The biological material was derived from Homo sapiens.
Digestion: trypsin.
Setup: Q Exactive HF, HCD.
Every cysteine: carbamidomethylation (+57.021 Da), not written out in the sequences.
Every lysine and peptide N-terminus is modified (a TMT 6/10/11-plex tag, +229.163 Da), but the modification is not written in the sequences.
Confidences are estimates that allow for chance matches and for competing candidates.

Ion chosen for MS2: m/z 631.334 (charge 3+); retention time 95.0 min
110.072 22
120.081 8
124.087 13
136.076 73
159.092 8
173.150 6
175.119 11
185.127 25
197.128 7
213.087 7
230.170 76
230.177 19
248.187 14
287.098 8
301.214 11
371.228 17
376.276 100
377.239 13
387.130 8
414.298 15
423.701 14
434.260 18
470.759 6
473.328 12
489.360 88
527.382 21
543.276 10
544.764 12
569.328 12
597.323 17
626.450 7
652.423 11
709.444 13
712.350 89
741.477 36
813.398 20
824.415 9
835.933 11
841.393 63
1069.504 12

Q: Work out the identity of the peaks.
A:
F immonium	120.081
Y immonium	136.076
whole tag	230.170
internal-DNG	287.098
y(1)	376.276
b(1)	377.239
b(2)	434.260
y(2)	489.360
a(3)	569.328
b(3)	597.323
y(3)	652.423
y(4)	709.444
b(4)	712.350
a(5)	813.398
b(5)	841.393
b(7)	1069.504

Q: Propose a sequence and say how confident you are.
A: FGYDEIDNGYLK, probability 0.99